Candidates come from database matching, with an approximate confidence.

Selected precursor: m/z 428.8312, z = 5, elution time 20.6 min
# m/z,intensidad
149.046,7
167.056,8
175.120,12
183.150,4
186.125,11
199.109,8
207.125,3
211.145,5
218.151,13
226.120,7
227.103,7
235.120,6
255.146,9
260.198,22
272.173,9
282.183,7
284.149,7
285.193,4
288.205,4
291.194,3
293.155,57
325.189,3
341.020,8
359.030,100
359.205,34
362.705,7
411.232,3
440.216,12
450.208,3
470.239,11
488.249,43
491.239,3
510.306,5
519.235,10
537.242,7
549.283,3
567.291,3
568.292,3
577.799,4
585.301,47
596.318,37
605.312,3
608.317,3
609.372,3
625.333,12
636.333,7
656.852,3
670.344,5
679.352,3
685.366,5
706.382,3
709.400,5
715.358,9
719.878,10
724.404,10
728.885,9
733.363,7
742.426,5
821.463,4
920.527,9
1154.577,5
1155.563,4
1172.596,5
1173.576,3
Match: VGKPQVDPVPHGTGSVPESPR (prob. 99%)
Mods: none; Molecular formula: C93H150N28O30; Mass error: +5.8 ppm; Matched intensity: 55%; Bond coverage: 14 of 20; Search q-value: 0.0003; Precursor neutral mass: 2139.120 Da; Order taken from the database: V1-K3, P4-Q5, P10-T13
Fragment assignments: y1 (175.120), y2 (272.173), y3 (359.205), y4 (488.249), y5 (585.301), y5++ (293.155), b3 (285.193), b5 (510.306), b6 (609.372), b7 (724.404), b7++ (362.705), b8 (821.463), b8++ (411.232), b9 (920.527), b13++ (656.852), b14++ (685.366), b15++ (728.885), y2-NH3 (255.146), y4-H2O (470.239), y5-H2O (567.291), y5-H2O++ (284.149), b15-H2O++ (719.878), int(GK) (186.125), int(PE-CO) (199.109), int(PH-CO) (207.125), int(PQ) (226.120), int(PE) (227.103), int(PH) (235.120), int(PQV) (325.189), int(PQVD) (440.216), int(PHGTG) (450.208), int(PHGTGS) (537.242), int(PQVDPV) (636.333)

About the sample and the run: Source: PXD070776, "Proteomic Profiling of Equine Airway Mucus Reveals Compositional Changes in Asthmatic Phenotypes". This sample is of Equus caballus origin. Experimental condition: material: airway mucus from bronchoalveolar lavage fluid; extract: Alcian Blue precipitated mucus pellet, FASP tryptic digest. The protein sample was treated with trypsin for digestion. Instrument used: Q Exactive HF. Fragmentation used: HCD.